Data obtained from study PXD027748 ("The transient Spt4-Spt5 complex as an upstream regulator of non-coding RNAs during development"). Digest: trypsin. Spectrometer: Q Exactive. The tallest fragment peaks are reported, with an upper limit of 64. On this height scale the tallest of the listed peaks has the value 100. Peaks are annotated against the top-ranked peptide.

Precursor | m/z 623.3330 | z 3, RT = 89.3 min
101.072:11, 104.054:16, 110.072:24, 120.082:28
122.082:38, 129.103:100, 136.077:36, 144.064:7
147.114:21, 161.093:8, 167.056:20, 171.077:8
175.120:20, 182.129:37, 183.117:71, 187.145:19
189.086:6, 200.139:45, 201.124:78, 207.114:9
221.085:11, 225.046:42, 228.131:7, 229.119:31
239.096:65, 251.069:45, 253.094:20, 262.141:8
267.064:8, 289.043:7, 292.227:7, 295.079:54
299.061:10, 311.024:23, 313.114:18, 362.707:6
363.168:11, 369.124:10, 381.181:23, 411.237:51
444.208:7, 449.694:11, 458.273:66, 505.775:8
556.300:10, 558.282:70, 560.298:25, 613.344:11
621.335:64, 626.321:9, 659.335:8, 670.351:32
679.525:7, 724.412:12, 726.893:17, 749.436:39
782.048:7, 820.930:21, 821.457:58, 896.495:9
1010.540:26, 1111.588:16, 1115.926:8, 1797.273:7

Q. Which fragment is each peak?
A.
- 175.120: y1
- 458.273: y4
- 621.335: y5
- 749.436: y6
- 896.495: y7
- 1010.540: y8
- 505.775: y8++
- 1111.588: y9
- 556.300: y9++
- 670.351: y11++
- 726.893: y12++
- 820.930: y14++
- 228.131: b2
- 626.321: b6-H2O
- 101.072: a1
- 200.139: a2
- 363.168: TNF internal
- 444.208: DLTN internal
- 120.082: immonium F
- 136.077: immonium Y

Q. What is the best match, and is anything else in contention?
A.
- QVSTLDLTNFKYPVSR (very high)

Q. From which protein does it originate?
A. Large ribosomal subunit protein uL15/eL18 domain-containing protein (GSPATT00035112001, A0C4B5), residues 286 to 301; the same sequence is also encoded elsewhere (other genes: 1).

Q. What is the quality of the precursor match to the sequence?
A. The theoretical value, m/z 623.3353, yields a relative error of -3.6 ppm.

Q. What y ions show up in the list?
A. y1, y4, y5, y6, y7, y8, y9, y11, y12 and y14.

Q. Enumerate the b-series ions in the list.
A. b2.